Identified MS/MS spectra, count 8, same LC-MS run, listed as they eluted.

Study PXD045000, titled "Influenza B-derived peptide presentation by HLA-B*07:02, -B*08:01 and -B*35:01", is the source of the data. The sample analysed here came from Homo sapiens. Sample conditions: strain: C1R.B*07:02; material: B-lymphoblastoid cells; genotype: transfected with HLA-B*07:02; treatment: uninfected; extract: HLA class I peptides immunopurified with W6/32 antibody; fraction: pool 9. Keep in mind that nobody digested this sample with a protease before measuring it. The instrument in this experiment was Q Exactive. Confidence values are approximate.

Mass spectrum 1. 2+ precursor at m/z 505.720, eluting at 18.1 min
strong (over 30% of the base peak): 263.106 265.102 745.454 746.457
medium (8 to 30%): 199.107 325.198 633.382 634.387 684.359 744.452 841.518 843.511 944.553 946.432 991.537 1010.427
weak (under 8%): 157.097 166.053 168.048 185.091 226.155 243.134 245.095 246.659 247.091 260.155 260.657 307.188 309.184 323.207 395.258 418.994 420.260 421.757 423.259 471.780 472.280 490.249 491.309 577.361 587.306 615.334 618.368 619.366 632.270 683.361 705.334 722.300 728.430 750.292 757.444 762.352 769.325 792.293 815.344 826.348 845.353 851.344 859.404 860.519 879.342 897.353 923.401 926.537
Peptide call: SPGHSM[Oxidation]HEL
Confidence: fairly high
Other possibilities: none close
Annotated peaks: {"157.097": "a(2)", "185.091": "b(2)", "243.134": "y(2)-H2O", "632.270": "y(5)", "705.334": "y(6)-CH4SO", "722.300": "a(7)", "750.292": "b(7)", "762.352": "y(7)-CH4SO", "769.325": "y(6)", "815.344": "b(8)-CH4SO", "826.348": "y(7)", "851.344": "a(8)", "859.404": "y(8)-CH4SO", "879.342": "b(8)", "923.401": "y(8)", "1010.427": "parent"}

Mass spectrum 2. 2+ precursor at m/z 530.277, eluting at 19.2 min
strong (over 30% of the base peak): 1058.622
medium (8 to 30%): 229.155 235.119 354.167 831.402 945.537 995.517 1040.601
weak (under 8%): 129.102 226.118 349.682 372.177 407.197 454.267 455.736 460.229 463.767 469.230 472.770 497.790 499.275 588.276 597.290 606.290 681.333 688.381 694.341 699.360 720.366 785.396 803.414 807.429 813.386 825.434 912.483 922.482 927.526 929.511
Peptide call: HPHPHPQPL
Confidence: high
Other possibilities: none close
Annotated peaks: {"229.155": "y(2)", "235.119": "b(2)", "354.167": "b(3)-H2O", "372.177": "b(3)", "407.197": "b(7)-H2O²⁺", "454.267": "y(4)", "460.229": "int. PHPQ", "469.230": "b(4)", "588.276": "b(5)-H2O", "606.290": "b(5)", "688.381": "y(6)", "694.341": "int. PHPHPQ", "813.386": "b(7)-H2O", "825.434": "y(7)", "831.402": "b(7)", "922.482": "y(8)"}

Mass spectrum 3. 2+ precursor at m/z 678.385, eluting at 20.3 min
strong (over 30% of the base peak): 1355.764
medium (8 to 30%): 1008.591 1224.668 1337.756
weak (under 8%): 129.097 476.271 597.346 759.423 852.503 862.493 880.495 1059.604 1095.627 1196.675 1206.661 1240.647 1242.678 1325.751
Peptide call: SPRGAKPSVKSEL
Confidence: fairly high
Other possibilities: none close
Annotated peaks: {"476.271": "y(4)", "597.346": "b(6)", "759.423": "y(7)", "852.503": "a(9)", "862.493": "b(9)-H2O", "880.495": "b(9)", "1008.591": "b(10)", "1095.627": "b(11)", "1196.675": "a(12)", "1206.661": "b(12)-H2O", "1224.668": "b(12)", "1355.764": "parent"}

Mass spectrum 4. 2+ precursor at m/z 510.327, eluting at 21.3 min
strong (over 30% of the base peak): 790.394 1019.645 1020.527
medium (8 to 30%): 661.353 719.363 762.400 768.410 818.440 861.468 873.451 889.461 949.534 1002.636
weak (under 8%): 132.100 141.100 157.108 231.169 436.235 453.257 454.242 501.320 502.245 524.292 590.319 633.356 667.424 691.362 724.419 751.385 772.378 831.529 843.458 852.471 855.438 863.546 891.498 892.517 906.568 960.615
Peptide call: RPVPKPRGL
Confidence: fairly high
Other possibilities: none close
Annotated peaks: {"132.100": "y(1)", "501.320": "parent-H2O²⁺", "667.424": "y(6)", "831.529": "b(7)", "863.546": "y(8)", "1019.645": "parent"}

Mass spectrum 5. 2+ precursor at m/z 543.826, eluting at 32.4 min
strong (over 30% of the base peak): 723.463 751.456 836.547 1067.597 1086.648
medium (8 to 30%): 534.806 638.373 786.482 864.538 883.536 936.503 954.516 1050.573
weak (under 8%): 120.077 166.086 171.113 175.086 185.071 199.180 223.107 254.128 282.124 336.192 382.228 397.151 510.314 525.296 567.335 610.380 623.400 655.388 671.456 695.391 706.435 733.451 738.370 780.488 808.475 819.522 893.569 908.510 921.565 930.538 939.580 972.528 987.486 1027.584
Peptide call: RPAGKGAIIGF
Confidence: high
Other possibilities: none close
Annotated peaks: {"166.086": "y(1)", "223.107": "y(2)", "336.192": "y(3)", "510.314": "b(5)", "567.335": "b(6)", "610.380": "a(7)", "638.373": "b(7)", "723.463": "a(8)", "733.451": "b(8)-H2O", "751.456": "b(8)", "836.547": "a(9)", "864.538": "b(9)", "893.569": "a(10)", "921.565": "b(10)", "930.538": "y(10)", "1086.648": "parent"}

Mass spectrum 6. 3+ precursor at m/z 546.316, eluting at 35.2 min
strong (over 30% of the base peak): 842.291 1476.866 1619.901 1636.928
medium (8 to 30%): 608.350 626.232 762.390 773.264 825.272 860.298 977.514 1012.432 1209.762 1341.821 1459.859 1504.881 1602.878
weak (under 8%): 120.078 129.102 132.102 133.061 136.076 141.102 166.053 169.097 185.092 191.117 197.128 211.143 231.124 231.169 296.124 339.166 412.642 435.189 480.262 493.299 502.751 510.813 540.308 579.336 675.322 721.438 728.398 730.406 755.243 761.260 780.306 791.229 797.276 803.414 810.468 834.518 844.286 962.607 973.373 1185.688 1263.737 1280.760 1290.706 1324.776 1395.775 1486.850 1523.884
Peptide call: [Gln->pyro-Glu]-QLNLRLLKKHNYN
Confidence: high
Other possibilities: none close
Annotated peaks: {"133.061": "y(1)", "136.076": "Imm-Y", "197.128": "a(2)", "296.124": "y(2)", "339.166": "b(3)", "540.308": "parent-H2O³⁺", "608.350": "b(5)", "675.322": "y(5)", "721.438": "b(6)", "803.414": "y(6)", "834.518": "b(7)", "962.607": "b(8)", "1185.688": "y(9)", "1209.762": "b(10)-H2O", "1324.776": "b(11)-NH3", "1341.821": "b(11)", "1395.775": "y(11)-NH3", "1486.850": "b(12)-H2O", "1504.881": "b(12)", "1636.928": "parent"}

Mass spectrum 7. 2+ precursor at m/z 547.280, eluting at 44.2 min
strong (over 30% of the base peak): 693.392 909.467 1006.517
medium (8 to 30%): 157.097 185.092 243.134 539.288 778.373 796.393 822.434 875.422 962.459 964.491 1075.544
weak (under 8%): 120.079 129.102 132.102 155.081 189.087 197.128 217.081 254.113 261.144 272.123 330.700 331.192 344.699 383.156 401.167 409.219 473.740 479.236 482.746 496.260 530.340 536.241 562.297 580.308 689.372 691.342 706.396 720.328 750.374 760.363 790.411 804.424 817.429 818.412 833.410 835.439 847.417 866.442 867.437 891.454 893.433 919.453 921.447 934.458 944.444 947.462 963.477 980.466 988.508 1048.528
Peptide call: SPSEYRLEI
Confidence: high
Other possibilities: none close
Annotated peaks: {"132.102": "y(1)", "157.097": "a(2)", "185.092": "b(2)", "189.087": "int. SE-CO", "217.081": "int. SE", "243.134": "y(2)-H2O", "254.113": "b(3)-H2O", "261.144": "y(2)", "272.123": "b(3)", "383.156": "b(4)-H2O", "401.167": "b(4)", "562.297": "int. EYRL", "693.392": "y(5)", "720.328": "b(6)", "804.424": "y(6)-H2O", "822.434": "y(6)", "833.410": "b(7)", "891.454": "y(7)-H2O", "909.467": "y(7)", "934.458": "a(8)", "944.444": "b(8)-H2O", "962.459": "b(8)", "988.508": "y(8)-H2O", "1006.517": "y(8)"}

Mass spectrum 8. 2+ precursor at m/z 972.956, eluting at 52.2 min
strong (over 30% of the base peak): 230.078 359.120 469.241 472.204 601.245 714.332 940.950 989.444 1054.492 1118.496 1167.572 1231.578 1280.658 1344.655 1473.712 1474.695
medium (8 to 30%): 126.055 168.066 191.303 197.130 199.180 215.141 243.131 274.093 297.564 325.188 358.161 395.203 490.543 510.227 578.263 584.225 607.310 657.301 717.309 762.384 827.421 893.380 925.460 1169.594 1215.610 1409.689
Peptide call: NDELEIIEGM[Oxidation]KFDRGY
Confidence: high
Other possibilities: none close
Annotated peaks: {"230.078": "b(2)", "358.161": "int. DEL", "359.120": "b(3)", "395.203": "y(3)", "472.204": "b(4)", "510.227": "y(4)", "584.225": "b(5)-NH3", "601.245": "b(5)", "657.301": "y(5)", "714.332": "b(6)", "827.421": "b(7)", "925.460": "y(8)-CH4SO", "940.950": "parent-CH4SO²⁺", "989.444": "y(8)", "1054.492": "y(9)-CH4SO", "1118.496": "y(9)", "1231.578": "y(10)", "1280.658": "y(11)-CH4SO", "1344.655": "y(11)", "1473.712": "y(12)"}